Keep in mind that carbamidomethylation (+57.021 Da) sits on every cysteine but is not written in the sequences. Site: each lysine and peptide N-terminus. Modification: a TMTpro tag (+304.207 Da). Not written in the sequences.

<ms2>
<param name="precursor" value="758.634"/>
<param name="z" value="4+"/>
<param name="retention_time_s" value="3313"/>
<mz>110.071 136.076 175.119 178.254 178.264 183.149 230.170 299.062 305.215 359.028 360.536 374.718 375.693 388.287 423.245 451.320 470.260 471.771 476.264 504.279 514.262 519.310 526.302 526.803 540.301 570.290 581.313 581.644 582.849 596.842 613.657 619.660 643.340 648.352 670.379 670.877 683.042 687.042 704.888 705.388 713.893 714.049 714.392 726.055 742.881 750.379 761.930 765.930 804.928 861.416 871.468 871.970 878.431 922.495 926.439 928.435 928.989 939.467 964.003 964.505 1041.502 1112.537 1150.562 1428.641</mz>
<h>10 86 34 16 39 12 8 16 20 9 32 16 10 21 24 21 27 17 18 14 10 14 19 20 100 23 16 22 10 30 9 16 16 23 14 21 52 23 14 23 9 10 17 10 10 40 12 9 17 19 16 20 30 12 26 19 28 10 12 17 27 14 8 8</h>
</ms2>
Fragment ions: 175.119 -> y1+, 504.279 -> y4+, 374.718 -> b4++, 423.245 -> b5++, 471.771 -> b6++, 540.301 -> b7++, 360.536 -> b7+++, 596.842 -> b8++, 670.379 -> b9++, 713.893 -> b10++, 476.264 -> b10+++, 871.468 -> b13++, 581.313 -> b13+++, 964.003 -> b15++, 750.379 -> y6-CH4SO+, 1041.502 -> y8-CH4SO+, 1112.537 -> y9-CH4SO+, 1428.641 -> y12-CH4SO+, 704.888 -> b10-H2O++, 110.071 -> imm. H, 136.076 -> imm. Y, 305.215 -> intact tag, 581.644 -> b13+++ isotope, 670.877 -> b9++ isotope, 705.388 -> b10-H2O++ isotope, 871.970 -> b13++ isotope, 964.505 -> b15++ isotope
Potential peptides:
- RSEAPPHIFSISDNAYQYM(+15.99)LTDR [90%]
Modifications: oxidation on M19
Chemical formula: C127[13C]7H204N34[15N]2O42S
Theoretical neutral mass: 3030.4830 Da
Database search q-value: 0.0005

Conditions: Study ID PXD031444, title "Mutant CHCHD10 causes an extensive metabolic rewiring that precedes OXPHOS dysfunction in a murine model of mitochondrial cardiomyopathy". Material from Mus musculus was analysed. Proteolysis was carried out with trypsin. The peptide ions were fragmented by HCD; the mass spectrometer was Orbitrap Fusion Lumos.